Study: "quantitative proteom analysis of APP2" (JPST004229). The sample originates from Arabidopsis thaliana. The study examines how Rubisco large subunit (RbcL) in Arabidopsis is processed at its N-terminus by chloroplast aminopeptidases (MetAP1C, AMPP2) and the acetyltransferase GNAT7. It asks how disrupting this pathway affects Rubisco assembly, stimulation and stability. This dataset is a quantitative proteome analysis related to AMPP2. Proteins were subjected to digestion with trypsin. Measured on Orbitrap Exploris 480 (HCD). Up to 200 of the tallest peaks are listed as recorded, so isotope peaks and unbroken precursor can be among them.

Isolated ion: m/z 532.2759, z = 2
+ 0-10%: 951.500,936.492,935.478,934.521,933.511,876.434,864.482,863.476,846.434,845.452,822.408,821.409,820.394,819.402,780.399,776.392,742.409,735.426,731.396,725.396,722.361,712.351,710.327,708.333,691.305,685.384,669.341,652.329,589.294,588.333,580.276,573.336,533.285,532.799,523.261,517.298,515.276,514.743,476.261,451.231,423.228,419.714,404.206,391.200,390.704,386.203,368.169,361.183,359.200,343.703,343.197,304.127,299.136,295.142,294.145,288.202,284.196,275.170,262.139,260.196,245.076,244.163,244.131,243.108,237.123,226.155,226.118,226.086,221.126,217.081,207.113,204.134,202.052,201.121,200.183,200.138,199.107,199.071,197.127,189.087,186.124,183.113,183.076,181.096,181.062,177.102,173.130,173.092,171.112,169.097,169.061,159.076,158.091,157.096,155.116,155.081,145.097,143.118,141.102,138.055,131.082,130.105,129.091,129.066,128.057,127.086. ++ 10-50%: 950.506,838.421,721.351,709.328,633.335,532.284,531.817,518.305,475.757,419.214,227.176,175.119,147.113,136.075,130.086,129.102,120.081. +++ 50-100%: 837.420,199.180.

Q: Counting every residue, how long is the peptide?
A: 11 residues long.

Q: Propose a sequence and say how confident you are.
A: GTYGPAIEAGK
Estimated confidence: very high, 99%

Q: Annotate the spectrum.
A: 129.10 y1-H2O, 136.08 Imm-Y, 147.11 y1, 130.09 y1-NH3, 742.41 y8, 343.20 y7++, 685.38 y7, 186.12 y2-H2O, 159.08 b2, 304.13 b3-H2O, 204.13 y2, 523.26 prec-H2O++, 588.33 y6, 130.11 y1-H2O isotope, 275.17 y3, 131.08 a2, 294.15 a3, 386.20 y4-H2O, 517.30 y5

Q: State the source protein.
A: Uncharacterized protein T8L23.23 (T8L23.23, Q9FVS7), residues 513 to 523 (not unique: other genes encoding it, 4).

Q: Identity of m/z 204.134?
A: The peak at m/z 204.134 is the ion y2, which here means the last 2 residues (GK), charge 1+.